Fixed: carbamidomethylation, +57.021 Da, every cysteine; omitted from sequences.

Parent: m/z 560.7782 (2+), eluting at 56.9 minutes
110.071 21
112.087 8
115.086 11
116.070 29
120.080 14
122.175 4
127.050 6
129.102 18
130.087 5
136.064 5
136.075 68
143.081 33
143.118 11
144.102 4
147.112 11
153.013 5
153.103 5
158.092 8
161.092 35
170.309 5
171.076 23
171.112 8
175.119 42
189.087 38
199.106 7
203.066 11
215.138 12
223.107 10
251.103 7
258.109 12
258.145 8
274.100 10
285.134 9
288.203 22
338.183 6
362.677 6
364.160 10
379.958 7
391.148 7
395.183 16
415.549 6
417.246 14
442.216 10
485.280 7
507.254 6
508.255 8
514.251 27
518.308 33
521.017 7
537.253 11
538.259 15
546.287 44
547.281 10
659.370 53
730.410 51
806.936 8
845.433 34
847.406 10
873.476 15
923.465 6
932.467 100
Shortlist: {"STSDALEELR": "99%"}
Formula: C45H77N13O20
Theoretical neutral mass: 1119.5408 Da
Precursor error: +0.9 ppm
Intensity explained: 48%
Backbone bonds with an ion: 8 of 9
Stretches of unproven order: S1-T2
What each peak is:
- y1, 175.12
- y2, 288.20
- y3, 417.25
- y4, 546.29
- y5, 659.37
- y6, 730.41
- y7, 845.43
- y8, 932.47
- b2, 189.09
- b4, 391.15
- y1-NH3, 158.09
- y9-H2O^2, 508.26
- b2-H2O, 171.08
- b3-H2O, 258.11
- a2, 161.09
- int SD, 203.07
- immonium R-NH3, 112.09

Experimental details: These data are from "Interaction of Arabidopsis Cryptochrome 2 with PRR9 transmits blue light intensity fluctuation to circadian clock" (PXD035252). Species: Arabidopsis thaliana. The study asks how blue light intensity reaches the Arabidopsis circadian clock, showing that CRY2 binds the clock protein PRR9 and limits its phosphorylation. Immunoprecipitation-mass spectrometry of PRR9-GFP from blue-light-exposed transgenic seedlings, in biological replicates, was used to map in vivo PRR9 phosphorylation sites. Sample details: genotype: PRR9:PRR9-GFP transgenic; material: seedlings; treatment: blue light 40 µmol m-2 s-1; time: 5 h blue light from ZT0 (ZT5); medium: MS medium with 3% sucrose; extract: GFP-Trap immunoprecipitation of PRR9-GFP, on-bead trypsin digest. The peptides result from digestion with trypsin. The instrument in this experiment was Orbitrap Fusion Lumos; ions were fragmented by HCD.